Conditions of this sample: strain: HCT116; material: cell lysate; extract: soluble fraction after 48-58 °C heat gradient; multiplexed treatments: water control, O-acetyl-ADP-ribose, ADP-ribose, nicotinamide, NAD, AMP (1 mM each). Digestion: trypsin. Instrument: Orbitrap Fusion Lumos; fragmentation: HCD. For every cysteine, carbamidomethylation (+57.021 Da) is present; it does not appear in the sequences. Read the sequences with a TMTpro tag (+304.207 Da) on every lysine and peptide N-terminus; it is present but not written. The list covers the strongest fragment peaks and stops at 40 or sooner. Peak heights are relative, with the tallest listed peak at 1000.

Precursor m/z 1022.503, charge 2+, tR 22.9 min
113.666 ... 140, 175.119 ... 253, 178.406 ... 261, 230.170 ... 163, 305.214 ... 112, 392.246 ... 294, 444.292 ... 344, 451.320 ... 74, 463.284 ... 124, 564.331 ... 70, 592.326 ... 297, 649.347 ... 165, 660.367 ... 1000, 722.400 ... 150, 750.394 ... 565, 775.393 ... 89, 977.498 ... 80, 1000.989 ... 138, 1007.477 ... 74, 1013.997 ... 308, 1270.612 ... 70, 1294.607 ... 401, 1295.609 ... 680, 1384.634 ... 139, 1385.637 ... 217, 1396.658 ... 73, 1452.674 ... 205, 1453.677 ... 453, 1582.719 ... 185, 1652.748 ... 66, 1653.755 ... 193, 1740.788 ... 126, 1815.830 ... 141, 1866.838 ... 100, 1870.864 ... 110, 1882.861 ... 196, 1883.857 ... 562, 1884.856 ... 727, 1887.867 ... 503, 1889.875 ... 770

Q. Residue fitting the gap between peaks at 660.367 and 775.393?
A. Gap: 115.026 | Match: aspartate (D) | Residue mass: 115.027

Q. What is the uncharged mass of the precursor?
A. (m/z − 1.00728) × 2 = 2042.991 Da.

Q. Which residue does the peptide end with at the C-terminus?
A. The residue is arginine (R).

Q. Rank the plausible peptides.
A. SAEGTPCYVDSEGIVR, 99%

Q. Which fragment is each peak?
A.
ion	m/z
y1	175.119
tag ion	305.214
b1	392.246
y4	444.292
b2	463.284
a3	564.331
b3	592.326
b4	649.347
y6	660.367
a5	722.400
b5	750.394
y7	775.393
b7	1007.477
p-NH3^2+	1013.997
y11	1294.607
b10	1384.634
b10 iso1	1385.637
y13	1452.674
y15	1652.748

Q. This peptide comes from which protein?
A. WD repeat and HMG-box DNA-binding protein 1 (WDHD1, O75717), residues 633 to 648.

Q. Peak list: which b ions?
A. b1, b2, b3, b4, b5, b7 and b10.

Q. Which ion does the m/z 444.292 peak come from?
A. The annotation at m/z 444.292 is y4, which stands for the last 4 residues (GIVR), charge 1+.